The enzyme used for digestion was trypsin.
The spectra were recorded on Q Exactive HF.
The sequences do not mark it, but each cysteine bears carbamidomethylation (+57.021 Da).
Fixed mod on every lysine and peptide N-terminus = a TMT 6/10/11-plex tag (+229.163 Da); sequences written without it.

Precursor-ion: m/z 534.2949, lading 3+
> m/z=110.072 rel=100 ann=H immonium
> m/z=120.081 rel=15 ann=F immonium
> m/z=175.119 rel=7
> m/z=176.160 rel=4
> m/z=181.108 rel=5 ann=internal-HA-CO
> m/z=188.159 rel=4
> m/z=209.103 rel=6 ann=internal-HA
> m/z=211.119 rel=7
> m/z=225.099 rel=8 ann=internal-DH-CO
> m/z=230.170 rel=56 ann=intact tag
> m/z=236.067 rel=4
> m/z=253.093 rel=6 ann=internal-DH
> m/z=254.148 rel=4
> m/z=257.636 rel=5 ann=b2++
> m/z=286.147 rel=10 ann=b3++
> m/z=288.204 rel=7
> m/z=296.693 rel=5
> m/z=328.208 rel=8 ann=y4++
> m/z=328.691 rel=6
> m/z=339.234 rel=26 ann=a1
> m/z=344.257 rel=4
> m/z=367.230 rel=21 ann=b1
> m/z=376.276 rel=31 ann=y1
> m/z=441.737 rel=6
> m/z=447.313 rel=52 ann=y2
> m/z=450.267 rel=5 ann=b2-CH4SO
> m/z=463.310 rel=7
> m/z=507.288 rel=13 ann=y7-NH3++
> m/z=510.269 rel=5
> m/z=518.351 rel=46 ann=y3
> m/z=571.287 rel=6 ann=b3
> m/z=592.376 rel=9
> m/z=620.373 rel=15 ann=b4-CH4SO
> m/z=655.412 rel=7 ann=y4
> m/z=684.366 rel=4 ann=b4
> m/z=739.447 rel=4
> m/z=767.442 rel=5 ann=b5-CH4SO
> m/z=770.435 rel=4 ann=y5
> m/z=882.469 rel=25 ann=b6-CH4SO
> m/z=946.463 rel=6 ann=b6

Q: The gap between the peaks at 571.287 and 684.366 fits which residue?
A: Gap 113.079: leucine or isoleucine (L/I), residue mass 113.084.

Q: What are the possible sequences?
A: {"HM[+15.9949]GLFDHAAK": "high"}

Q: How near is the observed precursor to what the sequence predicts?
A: The theoretical m/z is 534.2939, which gives an error of +2.0 ppm.

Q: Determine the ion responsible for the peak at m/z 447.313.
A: The ion y2 gives the peak at m/z 447.313; it corresponds to the last 2 residues (AK), charge 1+.